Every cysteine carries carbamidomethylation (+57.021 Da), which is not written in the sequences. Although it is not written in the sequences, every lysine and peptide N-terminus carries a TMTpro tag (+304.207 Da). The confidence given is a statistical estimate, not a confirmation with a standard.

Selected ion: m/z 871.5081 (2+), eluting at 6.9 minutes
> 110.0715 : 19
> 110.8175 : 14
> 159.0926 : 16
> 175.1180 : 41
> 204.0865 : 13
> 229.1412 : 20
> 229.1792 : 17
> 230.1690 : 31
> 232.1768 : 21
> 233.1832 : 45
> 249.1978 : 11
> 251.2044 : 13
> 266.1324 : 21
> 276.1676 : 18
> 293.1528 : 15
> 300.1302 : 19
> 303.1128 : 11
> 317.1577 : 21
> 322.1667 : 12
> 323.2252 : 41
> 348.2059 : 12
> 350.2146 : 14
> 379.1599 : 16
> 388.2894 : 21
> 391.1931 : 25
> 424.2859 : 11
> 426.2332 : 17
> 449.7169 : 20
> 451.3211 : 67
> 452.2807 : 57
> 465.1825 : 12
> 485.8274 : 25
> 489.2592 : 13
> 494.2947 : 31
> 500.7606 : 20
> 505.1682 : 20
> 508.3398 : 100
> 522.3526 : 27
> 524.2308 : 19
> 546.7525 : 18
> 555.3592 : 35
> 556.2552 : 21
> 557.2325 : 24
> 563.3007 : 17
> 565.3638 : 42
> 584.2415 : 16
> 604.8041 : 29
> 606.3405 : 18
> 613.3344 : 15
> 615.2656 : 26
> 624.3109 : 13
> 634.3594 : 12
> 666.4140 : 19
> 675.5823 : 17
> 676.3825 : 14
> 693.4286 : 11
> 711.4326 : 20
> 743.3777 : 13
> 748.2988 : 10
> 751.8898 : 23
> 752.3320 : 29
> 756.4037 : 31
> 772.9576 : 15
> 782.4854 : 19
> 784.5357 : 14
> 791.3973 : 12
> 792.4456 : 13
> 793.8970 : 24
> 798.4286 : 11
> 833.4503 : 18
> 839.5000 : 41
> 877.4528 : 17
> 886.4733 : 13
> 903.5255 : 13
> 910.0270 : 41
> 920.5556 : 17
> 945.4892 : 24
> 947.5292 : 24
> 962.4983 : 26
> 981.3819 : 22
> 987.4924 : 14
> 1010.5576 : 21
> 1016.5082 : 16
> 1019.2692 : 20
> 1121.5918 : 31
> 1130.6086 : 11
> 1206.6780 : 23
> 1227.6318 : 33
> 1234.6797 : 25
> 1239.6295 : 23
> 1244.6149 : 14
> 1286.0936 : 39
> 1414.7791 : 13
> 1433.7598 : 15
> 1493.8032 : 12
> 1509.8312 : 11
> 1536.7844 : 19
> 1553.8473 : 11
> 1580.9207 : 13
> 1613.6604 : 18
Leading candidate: FLEQNGQLGK (almost certain, 98%)
Modified residues: only the fixed ones
Molecular formula: C66[13C]14H130N16[15N]4O22
Monoisotopic mass: 1741.0020 Da
Mass error: -0.2 ppm
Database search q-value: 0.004
Protein match: Nesprin-1 (SYNE1, Q8NF91)
Location: 5486-5495
Taxon: Homo sapiens
Observed mass: 1741.002 Da
Order not shown by the fragments: E3-Q4, N5-Q7
Fragment ions:
* 424.2859 = a1
* 451.3211 = y1
* 452.2807 = b1
* 508.3398 = y2
* 565.3638 = b2
* 666.4140 = a3
* 903.5255 = y6-NH3
* 920.5556 = y6
* 1121.5918 = b7
* 1206.6780 = a8
* 1234.6797 = b8

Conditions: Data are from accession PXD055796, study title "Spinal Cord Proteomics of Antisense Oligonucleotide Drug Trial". The sample was sourced from Homo sapiens. Conditions of this sample: run type: fraction series; material: spinal cord tissue; extract: high-pH reversed-phase peptide fraction; fraction: 06. The digest was prepared with trypsin. Fragment spectra were generated by HCD and measured on Orbitrap Astral.